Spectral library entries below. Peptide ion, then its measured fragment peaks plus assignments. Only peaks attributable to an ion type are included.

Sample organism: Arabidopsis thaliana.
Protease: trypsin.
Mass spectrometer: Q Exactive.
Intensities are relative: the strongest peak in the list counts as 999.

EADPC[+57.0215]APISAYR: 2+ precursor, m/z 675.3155
[133.044, 60] <immonium C(cam)>
[136.076, 140] <immonium Y>
[173.093, 64] <a2+>
[173.129, 176] <internal-IS-CO>
[175.120, 200] <y1+>
[183.077, 108] <b2-H2O+>
[201.125, 153] <internal-IS>
[230.096, 115] <internal-PC[+57.0215]-CO>
[258.092, 249] <internal-PC[+57.0215]>
[298.105, 70] <b3-H2O+>
[329.128, 143] <internal-PC[+57.0215]A>
[353.699, 27] <y6++>
[373.121, 25] <internal-DPC[+57.0215]>
[395.160, 50] <b4-H2O+>
[496.254, 96] <y4+>
[517.761, 206] <y9++>
[609.333, 49] <y5+>
[706.392, 999] <y6+>
[777.430, 395] <y7+>
[937.465, 214] <y8+>
[1034.515, 394] <y9+>
Probability correct: 0.99

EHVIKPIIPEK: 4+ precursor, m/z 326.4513
[129.103, 560] <y1-H2O+>
[130.087, 266] <y1-NH3+>
[147.114, 349] <y1+>
[183.150, 490] <internal-PI-CO>
[187.109, 303] <y3++>
[199.109, 496] <internal-PE-CO>
[211.145, 100] <internal-PI>
[227.104, 414] <internal-PE>
[240.135, 126] <b4++>
[249.099, 881] <b2-H2O+>
[258.146, 448] <y2-H2O+>
[267.110, 620] <b2+>
[276.157, 265] <y2+>
[339.240, 150] <internal-IKP>
[343.703, 132] <b6-H2O++>
[348.168, 462] <b3-H2O+>
[352.711, 135] <b6++>
[366.179, 614] <b3+>
[373.210, 999] <y3+>
[400.246, 120] <b7-H2O++>
[409.252, 169] <b7++>
[461.252, 153] <b4-H2O+>
[479.263, 162] <b4+>
[607.354, 37] <b5+>
Probability correct: 0.99

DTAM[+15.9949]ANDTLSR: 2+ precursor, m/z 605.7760
[175.120, 599] <y1+>
[189.088, 176] <a2+>
[199.072, 440] <b2-H2O+>
[217.084, 178] <b2+>
[262.152, 134] <y2+>
[270.110, 355] <b3-H2O+>
[288.120, 130] <b3+>
[375.236, 61] <y3+>
[476.287, 244] <y4+>
[574.280, 122] <y5-NH3+>
[591.311, 195] <y5+>
[705.355, 458] <y6+>
[776.396, 999] <y7+>
[859.432, 278] <y8-CH4SO+>
[923.430, 199] <y8+>
[930.468, 208] <y9-CH4SO+>
Probability correct: 0.99